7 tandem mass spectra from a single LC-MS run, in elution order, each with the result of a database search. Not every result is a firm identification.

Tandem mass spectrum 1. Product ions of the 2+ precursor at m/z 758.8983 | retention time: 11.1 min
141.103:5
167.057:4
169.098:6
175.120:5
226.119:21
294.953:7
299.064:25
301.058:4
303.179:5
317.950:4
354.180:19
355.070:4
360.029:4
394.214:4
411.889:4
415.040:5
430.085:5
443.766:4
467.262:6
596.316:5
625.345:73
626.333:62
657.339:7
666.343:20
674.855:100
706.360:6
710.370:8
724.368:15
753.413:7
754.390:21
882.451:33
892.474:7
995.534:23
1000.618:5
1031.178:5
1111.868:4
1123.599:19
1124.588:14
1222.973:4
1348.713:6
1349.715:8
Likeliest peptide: PAPQQLQQ(+0.98)PPQQR
Confidence: 0.75
Alternatives: PAPQQLQ(+0.98)QPPQQR - 0.10; PAPQQLQQPPQ(+0.98)QR - 0.10
Protein: GRB2-related adapter protein 2 (GRAP2, O75791)
Organism: Homo sapiens
Assigned peaks for the first candidate: y1 = 175.120, y2 = 303.179, y5 = 625.345, y6 = 754.390, y7 = 882.451, y8 = 995.534, y9 = 1123.599, y10++ = 626.333, y11 = 1348.713, y11++ = 674.855, y12++ = 710.370, b2 = 169.098, b4 = 394.214, b8 = 892.474, y11-NH3++ = 666.343, a2 = 141.103, internal-PQ = 226.119, internal-PQQ = 354.180, internal-PQQL = 467.262, internal-PQQLQQ(+0.98) = 724.368, y11 isotope = 1349.715

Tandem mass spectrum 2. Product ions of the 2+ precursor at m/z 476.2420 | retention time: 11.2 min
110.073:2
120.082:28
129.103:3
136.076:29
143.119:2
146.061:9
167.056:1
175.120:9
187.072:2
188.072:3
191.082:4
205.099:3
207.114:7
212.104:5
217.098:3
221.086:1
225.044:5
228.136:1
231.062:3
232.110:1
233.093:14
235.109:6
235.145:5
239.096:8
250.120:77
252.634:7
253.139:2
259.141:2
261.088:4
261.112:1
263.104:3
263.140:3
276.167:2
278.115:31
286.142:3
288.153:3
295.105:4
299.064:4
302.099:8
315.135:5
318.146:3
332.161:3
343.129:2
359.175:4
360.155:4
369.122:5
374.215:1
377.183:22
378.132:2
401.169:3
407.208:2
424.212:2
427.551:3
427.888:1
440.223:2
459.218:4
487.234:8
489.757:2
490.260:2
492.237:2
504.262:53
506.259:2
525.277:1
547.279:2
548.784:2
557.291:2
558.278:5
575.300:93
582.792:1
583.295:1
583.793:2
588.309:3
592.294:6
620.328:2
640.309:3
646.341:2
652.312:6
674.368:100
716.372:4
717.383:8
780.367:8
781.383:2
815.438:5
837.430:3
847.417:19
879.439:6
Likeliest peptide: NYVAPMTR
Confidence: 0.99
Modified residues: none
Calculated mass: 950.4644 Da
Precursor error: +5.3 ppm
Protein: GRB2-related adapter protein 2 (GRAP2, O75791)
Organism: Homo sapiens
Assigned peaks: y1 = 175.120, y2 = 276.167, y3 = 407.208, y4 = 504.262, y4++ = 252.634, y5 = 575.300, y5++ = 288.153, y6 = 674.368, y7 = 837.430, b2 = 278.115, b3 = 377.183, y2-NH3 = 259.141, y4-NH3 = 487.234, y5-H2O = 557.291, y5-NH3 = 558.278, b2-NH3 = 261.088, b3-H2O = 359.175, b3-NH3 = 360.155, a2 = 250.120, internal-YV-CO = 235.145, internal-YV = 263.140, imm. Y = 136.076

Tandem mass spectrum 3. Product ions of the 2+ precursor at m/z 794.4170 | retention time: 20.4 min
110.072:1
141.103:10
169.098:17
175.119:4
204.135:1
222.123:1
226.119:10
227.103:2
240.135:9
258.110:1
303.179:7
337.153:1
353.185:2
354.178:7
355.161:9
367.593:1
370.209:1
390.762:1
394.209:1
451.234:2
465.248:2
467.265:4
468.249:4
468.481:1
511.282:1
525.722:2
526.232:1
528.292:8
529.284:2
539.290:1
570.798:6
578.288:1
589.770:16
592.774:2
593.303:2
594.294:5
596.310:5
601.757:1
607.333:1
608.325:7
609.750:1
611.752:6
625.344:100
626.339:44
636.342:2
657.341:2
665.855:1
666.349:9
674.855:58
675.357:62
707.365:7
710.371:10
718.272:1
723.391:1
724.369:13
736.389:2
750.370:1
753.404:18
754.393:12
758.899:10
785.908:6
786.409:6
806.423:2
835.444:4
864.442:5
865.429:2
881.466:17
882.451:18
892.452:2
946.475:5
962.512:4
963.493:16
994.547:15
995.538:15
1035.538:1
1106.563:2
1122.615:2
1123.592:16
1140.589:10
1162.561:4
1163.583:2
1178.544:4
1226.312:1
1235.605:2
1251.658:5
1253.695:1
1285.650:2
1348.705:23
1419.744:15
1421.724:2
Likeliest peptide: APAPQQ(+0.98)LQQPPQQR
Confidence: 0.85
Alternatives: APAPQQLQ(+0.98)QPPQQR - 0.10
Modified residues: deamidation on Q6
Calculated mass: 1586.8165 Da
Precursor error: +1.9 ppm
Protein: GRB2-related adapter protein 2 (GRAP2, O75791)
Organism: Homo sapiens
Assigned peaks for the first candidate: y1 = 175.119, y2 = 303.179, y4 = 528.292, y5 = 625.344, y6 = 753.404, y7 = 881.466, y8 = 994.547, y9 = 1123.592, y10 = 1251.658, y11 = 1348.705, y11++ = 674.855, y12 = 1419.744, y12++ = 710.371, y13++ = 758.899, b2 = 169.098, b3 = 240.135, b5 = 465.248, b6 = 594.294, b8 = 835.444, b9 = 963.493, b12 = 1285.650, y5-NH3 = 608.325, y7-NH3 = 864.442, y9-NH3 = 1106.563, y11-NH3++ = 666.349, b3-H2O = 222.123, b9-NH3 = 946.475, a2 = 141.103, parent-NH3++ = 785.908, internal-PQ = 226.119, internal-QQ(+0.98) = 258.110, internal-QQP = 354.178, internal-PQQ(+0.98) = 355.161, internal-LQQ = 370.209, internal-PAPQ = 394.209, internal-QQPP = 451.234, internal-LQQP = 467.265, internal-PQQ(+0.98)L = 468.249, internal-PQQ(+0.98)LQ = 596.310, internal-PAPQQ(+0.98)L = 636.342, internal-PQQ(+0.98)LQQ = 724.369, y11++ isotope = 675.357, parent-NH3++ isotope = 786.409

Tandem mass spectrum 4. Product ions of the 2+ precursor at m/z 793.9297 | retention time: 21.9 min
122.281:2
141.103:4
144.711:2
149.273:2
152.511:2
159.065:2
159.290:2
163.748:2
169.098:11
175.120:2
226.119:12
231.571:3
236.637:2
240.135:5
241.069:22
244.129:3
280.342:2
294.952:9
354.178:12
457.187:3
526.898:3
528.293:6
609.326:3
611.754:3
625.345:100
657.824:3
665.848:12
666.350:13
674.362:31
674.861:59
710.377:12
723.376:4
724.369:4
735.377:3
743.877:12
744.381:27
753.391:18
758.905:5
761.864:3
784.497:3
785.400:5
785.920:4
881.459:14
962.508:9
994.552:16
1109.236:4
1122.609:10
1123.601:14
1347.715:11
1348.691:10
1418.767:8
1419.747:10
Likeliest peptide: APAPQQLQQPPQQR
Confidence: 0.99
Modified residues: none
Calculated mass: 1585.8325 Da
Precursor error: +7.8 ppm
Protein: GRB2-related adapter protein 2 (GRAP2, O75791)
Organism: Homo sapiens
Assigned peaks: y1 = 175.120, y4 = 528.293, y5 = 625.345, y6 = 753.391, y7 = 881.459, y8 = 994.552, y9 = 1122.609, y11 = 1347.715, y11++ = 674.362, y12 = 1418.767, b2 = 169.098, b3 = 240.135, b9 = 962.508, y11-NH3++ = 665.848, a2 = 141.103, internal-PQ = 226.119, internal-PQQ = 354.178, y11-NH3++ isotope = 666.350

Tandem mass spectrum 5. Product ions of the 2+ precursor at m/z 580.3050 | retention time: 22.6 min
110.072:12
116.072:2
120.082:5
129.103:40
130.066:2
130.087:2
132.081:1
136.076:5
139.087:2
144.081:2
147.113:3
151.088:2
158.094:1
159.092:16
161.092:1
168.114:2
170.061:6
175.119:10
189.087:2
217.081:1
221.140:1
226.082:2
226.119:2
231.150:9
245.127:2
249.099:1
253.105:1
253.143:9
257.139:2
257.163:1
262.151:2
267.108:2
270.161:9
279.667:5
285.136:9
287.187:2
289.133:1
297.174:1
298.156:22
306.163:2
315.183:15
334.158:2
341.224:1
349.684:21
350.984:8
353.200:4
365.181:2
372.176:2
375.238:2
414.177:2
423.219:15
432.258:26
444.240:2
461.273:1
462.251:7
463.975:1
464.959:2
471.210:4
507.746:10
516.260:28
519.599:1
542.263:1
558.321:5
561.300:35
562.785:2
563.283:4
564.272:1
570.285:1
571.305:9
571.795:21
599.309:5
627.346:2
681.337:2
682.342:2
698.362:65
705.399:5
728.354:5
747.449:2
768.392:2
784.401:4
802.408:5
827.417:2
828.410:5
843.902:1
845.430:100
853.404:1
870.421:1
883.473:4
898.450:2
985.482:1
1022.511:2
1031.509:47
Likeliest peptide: KWFHEGLSR
Confidence: 0.99
Modified residues: none
Calculated mass: 1158.5934 Da
Precursor error: +1.7 ppm
Protein: GRB2-related adapter protein 2 (GRAP2, O75791)
Organism: Homo sapiens
Assigned peaks: y1 = 175.119, y2 = 262.151, y3 = 375.238, y4 = 432.258, y5 = 561.300, y6 = 698.362, y6++ = 349.684, y7 = 845.430, y7++ = 423.219, y8 = 1031.509, y8++ = 516.260, b2 = 315.183, b3 = 462.251, b4 = 599.309, b5 = 728.354, y1-NH3 = 158.094, y2-NH3 = 245.127, y6-NH3 = 681.337, y7-H2O = 827.417, y7-NH3 = 828.410, y8-NH3++ = 507.746, b2-H2O = 297.174, b2-NH3 = 298.156, b3-H2O = 444.240, a2 = 287.187, parent-H2O++ = 571.305, parent-NH3++ = 571.795, internal-HE-H2O = 249.099, internal-FH-CO = 257.139, internal-HE = 267.108, internal-FH = 285.136, internal-WF-CO = 306.163, internal-WF = 334.158, internal-FHE = 414.177, imm. H = 110.072, imm. F = 120.082, imm. W = 159.092

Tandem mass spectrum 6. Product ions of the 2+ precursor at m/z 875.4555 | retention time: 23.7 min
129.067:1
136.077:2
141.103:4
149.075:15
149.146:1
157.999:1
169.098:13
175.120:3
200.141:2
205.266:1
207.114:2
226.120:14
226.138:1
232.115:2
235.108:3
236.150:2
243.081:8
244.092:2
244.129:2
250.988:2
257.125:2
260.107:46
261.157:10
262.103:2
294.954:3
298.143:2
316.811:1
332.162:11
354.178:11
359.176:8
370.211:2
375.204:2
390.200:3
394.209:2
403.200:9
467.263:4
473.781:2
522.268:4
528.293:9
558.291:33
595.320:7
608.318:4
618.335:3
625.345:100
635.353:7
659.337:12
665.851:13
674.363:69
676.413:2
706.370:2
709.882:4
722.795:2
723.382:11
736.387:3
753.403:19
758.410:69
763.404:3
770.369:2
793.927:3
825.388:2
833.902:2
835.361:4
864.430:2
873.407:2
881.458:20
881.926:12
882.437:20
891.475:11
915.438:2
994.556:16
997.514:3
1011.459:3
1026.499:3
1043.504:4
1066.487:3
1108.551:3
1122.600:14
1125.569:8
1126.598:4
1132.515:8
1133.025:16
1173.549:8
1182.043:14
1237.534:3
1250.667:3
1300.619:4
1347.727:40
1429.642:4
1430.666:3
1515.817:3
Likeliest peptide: YAPAPQQLQQPPQQR
Confidence: 0.99
Modified residues: none
Calculated mass: 1748.8958 Da
Precursor error: +0.4 ppm
Protein: GRB2-related adapter protein 2 (GRAP2, O75791)
Organism: Homo sapiens
Assigned peaks: y1 = 175.120, y4 = 528.293, y5 = 625.345, y6 = 753.403, y7 = 881.458, y8 = 994.556, y9 = 1122.600, y10 = 1250.667, y11 = 1347.727, y11++ = 674.363, y12++ = 709.882, y13 = 1515.817, y13++ = 758.410, y14++ = 793.927, b2 = 235.108, b3 = 332.162, b4 = 403.200, b9 = 997.514, b10 = 1125.569, y5-NH3 = 608.318, y7-NH3 = 864.430, y11-NH3++ = 665.851, b10-NH3 = 1108.551, a2 = 207.114, a4 = 375.204, internal-AP-CO = 141.103, internal-AP = 169.098, internal-PQ = 226.120, internal-QQ = 257.125, internal-PQQ = 354.178, internal-QQL = 370.211, internal-PAPQ = 394.209, internal-PQQL = 467.263, internal-PAPQQ = 522.268, internal-PQQLQ = 595.320, internal-PAPQQL = 635.353, internal-PQQLQQ = 723.382, imm. Y = 136.077

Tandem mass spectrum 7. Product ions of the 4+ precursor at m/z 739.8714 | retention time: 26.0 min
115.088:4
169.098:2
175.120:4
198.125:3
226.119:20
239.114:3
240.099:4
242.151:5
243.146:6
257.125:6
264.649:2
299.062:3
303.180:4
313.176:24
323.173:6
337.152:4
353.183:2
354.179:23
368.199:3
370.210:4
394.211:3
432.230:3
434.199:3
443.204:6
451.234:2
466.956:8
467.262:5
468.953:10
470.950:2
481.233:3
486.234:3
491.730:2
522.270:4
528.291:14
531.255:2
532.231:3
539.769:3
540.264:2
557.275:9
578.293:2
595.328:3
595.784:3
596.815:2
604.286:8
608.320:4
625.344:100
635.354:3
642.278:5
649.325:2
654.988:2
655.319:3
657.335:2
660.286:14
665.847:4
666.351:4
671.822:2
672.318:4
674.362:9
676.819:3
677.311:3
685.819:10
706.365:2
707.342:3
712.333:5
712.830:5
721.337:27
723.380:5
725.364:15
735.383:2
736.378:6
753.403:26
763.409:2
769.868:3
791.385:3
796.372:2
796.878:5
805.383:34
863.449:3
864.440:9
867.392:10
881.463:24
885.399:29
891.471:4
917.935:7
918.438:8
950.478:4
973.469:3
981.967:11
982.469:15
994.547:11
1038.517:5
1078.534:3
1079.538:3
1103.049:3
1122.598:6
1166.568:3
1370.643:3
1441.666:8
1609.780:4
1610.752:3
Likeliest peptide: Q(+0.98)HQHQPQPPQYAPAPQQLQQPPQQR
Confidence: 0.98
Modified residues: deamidation on Q1
Calculated mass: 2955.4488 Da
Precursor error: +2.6 ppm
Protein: GRB2-related adapter protein 2 (GRAP2, O75791)
Organism: Homo sapiens
Assigned peaks: y1 = 175.120, y2 = 303.180, y4 = 528.291, y4++ = 264.649, y5 = 625.344, y5++ = 313.176, y6 = 753.403, y7 = 881.463, y8 = 994.547, y9 = 1122.598, y11++ = 674.362, b4 = 532.231, b5 = 660.286, b7 = 885.399, b7++ = 443.204, b8++ = 491.730, b10++ = 604.286, b11++ = 685.819, b12 = 1441.666, b12++ = 721.337, b13++ = 769.868, b14++ = 805.383, b16++ = 917.935, b17++ = 981.967, b17+++ = 654.988, b18++ = 1038.517, b20++ = 1166.568, y5-NH3 = 608.320, y6-NH3 = 736.378, y7-NH3 = 864.440, y11-NH3++ = 665.847, b5-H2O = 642.278, b7-H2O = 867.392, b7-H2O++ = 434.199, b9-H2O++ = 531.255, b11-H2O++ = 676.819, b11-NH3++ = 677.311, b12-H2O++ = 712.333, b12-NH3++ = 712.830, b14-H2O++ = 796.372, a2 = 239.114, internal-AP = 169.098, internal-QP-CO = 198.125, internal-QP = 226.119, internal-QL = 242.151, internal-QQ = 257.125, internal-PQP = 323.173, internal-QPQ = 354.179, internal-QQL = 370.210, internal-PAPQ = 394.211, internal-QPQP = 451.234, internal-PQQL = 467.262, internal-PPQY = 486.234, internal-PAPQQ = 522.270, internal-PPQYA = 557.275, internal-PAPQQL = 635.354, internal-PQQLQQ = 723.380, b17+++ isotope = 655.319, y11-NH3++ isotope = 666.351, b16++ isotope = 918.438, b17++ isotope = 982.469

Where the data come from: This one is from Homo sapiens. Fragmentation used: HCD.